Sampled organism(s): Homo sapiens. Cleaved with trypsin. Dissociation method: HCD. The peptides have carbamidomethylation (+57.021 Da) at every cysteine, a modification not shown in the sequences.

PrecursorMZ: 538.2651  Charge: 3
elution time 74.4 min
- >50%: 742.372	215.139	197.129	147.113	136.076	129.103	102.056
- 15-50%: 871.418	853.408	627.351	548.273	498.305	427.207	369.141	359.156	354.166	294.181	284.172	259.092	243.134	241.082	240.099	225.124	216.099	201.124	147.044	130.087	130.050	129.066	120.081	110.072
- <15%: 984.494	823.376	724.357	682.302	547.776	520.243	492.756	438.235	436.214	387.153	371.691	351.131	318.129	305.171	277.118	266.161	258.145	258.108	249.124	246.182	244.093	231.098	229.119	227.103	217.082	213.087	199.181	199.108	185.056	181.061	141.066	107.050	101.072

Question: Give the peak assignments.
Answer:
147.113: y1
284.172: y2
498.305: y4
627.351: y5
371.691: y6²⁺
436.214: y7²⁺
984.494: y8
492.756: y8²⁺
243.134: b2
742.372: b6
129.103: y1-H2O
130.087: y1-NH3
266.161: y2-H2O
305.171: y5-H2O²⁺
427.207: y7-H2O²⁺
547.776: y9-H2O²⁺
548.273: y9-NH3²⁺
225.124: b2-H2O
354.166: b3-H2O
724.357: b6-H2O
102.056: a1
215.139: a2
213.087: internal-ET-H2O
231.098: internal-ET
240.099: internal-EQ-H2O
241.082: internal-EE-H2O
258.108: internal-EQ
259.092: internal-EE
369.141: internal-EEQ-H2O
387.153: internal-EEQ
101.072: immonium Q
110.072: immonium H

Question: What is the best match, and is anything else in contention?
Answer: ELEEQLEN[Deamidated]ETLHK, probability 0.99